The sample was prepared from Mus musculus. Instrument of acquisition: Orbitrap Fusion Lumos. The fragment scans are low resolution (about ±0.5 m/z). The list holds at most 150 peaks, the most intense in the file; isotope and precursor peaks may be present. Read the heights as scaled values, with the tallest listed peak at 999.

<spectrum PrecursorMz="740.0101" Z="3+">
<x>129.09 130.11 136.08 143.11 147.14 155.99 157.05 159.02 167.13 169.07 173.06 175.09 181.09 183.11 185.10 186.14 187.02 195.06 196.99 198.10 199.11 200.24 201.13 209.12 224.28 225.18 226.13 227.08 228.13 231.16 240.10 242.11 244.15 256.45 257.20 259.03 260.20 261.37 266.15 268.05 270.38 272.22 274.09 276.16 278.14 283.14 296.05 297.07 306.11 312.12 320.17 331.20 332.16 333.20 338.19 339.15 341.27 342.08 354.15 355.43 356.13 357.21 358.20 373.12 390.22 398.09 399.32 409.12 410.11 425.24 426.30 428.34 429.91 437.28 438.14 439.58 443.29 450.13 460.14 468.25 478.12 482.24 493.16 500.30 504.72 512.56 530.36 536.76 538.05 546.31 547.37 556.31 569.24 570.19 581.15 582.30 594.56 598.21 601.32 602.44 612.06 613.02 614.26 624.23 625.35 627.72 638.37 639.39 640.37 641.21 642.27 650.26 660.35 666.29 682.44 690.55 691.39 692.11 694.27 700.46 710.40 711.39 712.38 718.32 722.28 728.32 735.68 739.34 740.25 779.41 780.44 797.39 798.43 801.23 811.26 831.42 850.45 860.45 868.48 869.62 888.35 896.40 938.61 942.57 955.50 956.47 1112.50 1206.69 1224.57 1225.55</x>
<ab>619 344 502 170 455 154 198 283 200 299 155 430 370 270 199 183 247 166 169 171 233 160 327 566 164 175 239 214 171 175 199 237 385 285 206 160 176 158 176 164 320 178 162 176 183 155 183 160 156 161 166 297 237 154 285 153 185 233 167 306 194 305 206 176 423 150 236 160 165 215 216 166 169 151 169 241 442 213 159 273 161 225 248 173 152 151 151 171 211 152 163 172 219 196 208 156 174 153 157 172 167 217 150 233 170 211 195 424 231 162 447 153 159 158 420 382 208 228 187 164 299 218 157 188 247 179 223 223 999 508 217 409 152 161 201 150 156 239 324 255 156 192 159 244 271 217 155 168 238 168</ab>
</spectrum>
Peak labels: 147.14 y1, 244.15 y2, 331.20 y3, 468.25 y4, 682.44 y6, 868.48 y8, 955.50 y9, 888.35 y17^2, 209.12 b2, 356.13 b3, 443.29 b4, 639.39 b6, 320.17 b6^2, 710.40 b7, 797.39 b8, 896.40 b9, 129.09 y1-H2O, 850.45 y8-H2O, 181.09 a2, 640.37 b6 isotope, 798.43 b8 isotope
Top hit: HAFSPVASVES(ph)ASGETLHSPK (85%); alternatively HAFSPVASVESAS(ph)GETLHSPK (15%)
Chemical formula: C93H145N26O35P
Precursor mass error: -0.8 ppm
Explained intensity: 20%
Bond coverage: 14 of 20
Measured neutral mass: 2217.008 Da